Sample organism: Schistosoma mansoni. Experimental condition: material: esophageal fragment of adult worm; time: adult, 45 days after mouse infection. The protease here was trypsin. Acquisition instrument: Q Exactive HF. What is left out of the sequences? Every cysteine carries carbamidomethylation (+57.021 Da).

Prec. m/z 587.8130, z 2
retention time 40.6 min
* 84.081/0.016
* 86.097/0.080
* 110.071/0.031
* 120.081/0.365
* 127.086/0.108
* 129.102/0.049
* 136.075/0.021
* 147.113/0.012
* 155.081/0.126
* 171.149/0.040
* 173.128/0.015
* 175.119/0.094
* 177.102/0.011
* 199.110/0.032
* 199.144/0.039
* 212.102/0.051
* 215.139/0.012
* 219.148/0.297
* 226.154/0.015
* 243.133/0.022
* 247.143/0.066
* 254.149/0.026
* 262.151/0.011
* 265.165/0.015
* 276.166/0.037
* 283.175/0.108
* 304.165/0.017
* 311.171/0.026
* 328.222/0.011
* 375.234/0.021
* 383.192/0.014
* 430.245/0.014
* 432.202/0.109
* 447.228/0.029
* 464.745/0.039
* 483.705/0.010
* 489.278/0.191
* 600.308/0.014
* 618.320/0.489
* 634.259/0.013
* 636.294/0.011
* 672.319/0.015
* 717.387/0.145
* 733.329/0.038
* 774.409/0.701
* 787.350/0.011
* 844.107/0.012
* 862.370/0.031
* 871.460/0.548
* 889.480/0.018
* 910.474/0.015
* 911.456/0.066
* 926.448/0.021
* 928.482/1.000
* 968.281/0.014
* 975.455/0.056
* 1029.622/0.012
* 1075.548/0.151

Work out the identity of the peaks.
175.119 = y1, 276.166 = y2, 375.234 = y3, 489.278 = y4, 618.320 = y5, 717.387 = y6, 774.409 = y7, 871.460 = y8, 928.482 = y9, 464.745 = y9++, 1075.548 = y10, 247.143 = b2, 304.165 = b3, 600.308 = y5-H2O, 910.474 = y9-H2O, 911.456 = y9-NH3, 219.148 = a2, 127.086 = internal GP-CO, 155.081 = internal GP, 212.102 = internal GPG, 254.149 = internal PGV, 311.171 = internal GPGV, 383.192 = internal PGVE, 120.081 = imm. F

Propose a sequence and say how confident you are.
VFGPGVENVTR, 99%

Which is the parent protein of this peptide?
Filamin (A0A5K4E8T7), residues 932 to 942 (not unique: other genes encoding it, 4).

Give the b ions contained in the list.
b2 and b3.

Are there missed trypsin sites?
No missed sites.

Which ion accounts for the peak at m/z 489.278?
Peak m/z 489.278 -> y4: the last 4 residues (NVTR), charge 1+.